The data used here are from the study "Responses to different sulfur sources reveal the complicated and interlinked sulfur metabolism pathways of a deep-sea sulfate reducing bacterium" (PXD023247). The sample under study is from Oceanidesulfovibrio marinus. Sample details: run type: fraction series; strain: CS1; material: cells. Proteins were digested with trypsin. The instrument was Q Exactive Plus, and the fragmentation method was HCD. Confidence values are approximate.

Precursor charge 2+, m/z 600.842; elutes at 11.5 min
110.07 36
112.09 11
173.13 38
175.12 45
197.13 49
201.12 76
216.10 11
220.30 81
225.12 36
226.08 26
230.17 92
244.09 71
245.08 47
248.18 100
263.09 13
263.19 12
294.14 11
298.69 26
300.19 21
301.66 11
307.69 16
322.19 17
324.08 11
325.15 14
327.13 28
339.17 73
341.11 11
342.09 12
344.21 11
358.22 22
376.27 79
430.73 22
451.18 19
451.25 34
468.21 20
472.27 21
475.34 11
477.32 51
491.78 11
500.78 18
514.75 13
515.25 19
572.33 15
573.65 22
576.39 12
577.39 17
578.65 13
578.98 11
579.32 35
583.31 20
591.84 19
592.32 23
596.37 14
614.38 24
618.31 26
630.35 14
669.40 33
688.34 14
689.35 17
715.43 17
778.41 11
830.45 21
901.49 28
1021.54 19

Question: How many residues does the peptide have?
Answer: Peptide length = 9 residues.

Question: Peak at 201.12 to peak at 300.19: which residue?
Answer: Gap of 99.07 observed, consistent with residue mass 99.07 for valine (V).

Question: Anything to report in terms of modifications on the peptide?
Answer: Yes, modified as follows: a TMT 6/10/11-plex tag on K9.

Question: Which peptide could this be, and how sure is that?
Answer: SLVADTHTK[TMT6plex] - high

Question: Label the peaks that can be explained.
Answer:
| m/z | ion |
|---|---|
| 110.07 | imm. H |
| 173.13 | a2 |
| 201.12 | b2 |
| 230.17 | intact tag |
| 300.19 | b3 |
| 358.22 | y4(2+) |
| 376.27 | y1 |
| 451.25 | y6(2+) |
| 477.32 | y2 |
| 491.78 | y7-H2O(2+) |
| 500.78 | y7(2+) |
| 591.84 | parent-H2O(2+) |
| 596.37 | y3-H2O |
| 614.38 | y3 |
| 715.43 | y4 |
| 830.45 | y5 |
| 901.49 | y6 |

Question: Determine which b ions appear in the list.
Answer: b2 and b3.